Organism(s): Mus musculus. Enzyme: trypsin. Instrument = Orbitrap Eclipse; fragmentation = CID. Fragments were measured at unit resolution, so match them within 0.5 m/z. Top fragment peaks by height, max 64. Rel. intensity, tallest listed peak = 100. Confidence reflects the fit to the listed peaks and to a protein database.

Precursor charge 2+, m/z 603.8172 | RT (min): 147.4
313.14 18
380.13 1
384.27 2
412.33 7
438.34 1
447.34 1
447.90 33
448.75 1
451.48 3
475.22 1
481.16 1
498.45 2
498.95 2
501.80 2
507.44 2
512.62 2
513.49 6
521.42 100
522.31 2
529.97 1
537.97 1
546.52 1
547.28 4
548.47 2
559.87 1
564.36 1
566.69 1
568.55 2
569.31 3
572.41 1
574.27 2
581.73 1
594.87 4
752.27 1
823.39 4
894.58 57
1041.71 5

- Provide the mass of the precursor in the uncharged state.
  1205.620 Da, found by subtracting 1.00728 from the m/z and multiplying the difference by 2.

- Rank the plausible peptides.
  (+304.21)-FWNAAFF (prob. 99%)

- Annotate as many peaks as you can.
  313.14 [y2], 569.31 [y5], 594.87 [p-H2O 2+], 823.39 [b4], 894.58 [b5], 1041.71 [b6]

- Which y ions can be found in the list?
  y2 and y5.